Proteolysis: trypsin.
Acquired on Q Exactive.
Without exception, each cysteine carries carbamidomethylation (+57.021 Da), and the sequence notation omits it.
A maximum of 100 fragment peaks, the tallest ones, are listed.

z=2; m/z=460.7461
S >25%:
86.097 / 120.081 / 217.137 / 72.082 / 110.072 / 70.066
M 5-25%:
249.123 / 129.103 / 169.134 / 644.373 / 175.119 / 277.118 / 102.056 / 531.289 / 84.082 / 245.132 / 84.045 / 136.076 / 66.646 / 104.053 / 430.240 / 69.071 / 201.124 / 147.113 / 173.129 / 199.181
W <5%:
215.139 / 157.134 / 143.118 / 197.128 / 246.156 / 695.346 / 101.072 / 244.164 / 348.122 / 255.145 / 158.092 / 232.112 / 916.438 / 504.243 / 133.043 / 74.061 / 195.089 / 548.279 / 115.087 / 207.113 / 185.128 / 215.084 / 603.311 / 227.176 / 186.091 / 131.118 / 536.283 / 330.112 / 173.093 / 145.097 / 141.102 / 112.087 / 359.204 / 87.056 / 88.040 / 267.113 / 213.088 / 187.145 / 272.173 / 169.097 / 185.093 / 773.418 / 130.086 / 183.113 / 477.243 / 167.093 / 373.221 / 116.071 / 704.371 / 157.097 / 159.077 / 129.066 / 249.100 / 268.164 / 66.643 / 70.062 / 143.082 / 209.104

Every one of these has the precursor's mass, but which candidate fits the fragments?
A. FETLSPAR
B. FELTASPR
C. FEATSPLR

The answer is B.

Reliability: firm, 99%
What each peak is:
70.066  immonium P
74.061  immonium T
84.045  immonium E-H2O
86.097  immonium L/I
102.056  immonium E
112.087  immonium R-NH3
120.081  immonium F
145.097  internal-TA-CO
157.097  internal-SP-CO
158.092  y1-NH3
159.077  internal-AS
173.093  internal-TA
175.119  y1
185.093  internal-SP
187.145  internal-LT-CO
197.128  internal-LT-H2O
207.113  y4-NH3++
215.139  internal-LT
249.123  a2
255.145  y2-NH3
272.173  y2
277.118  b2
359.204  y3
430.240  y4
531.289  y5
644.373  y6
773.418  y7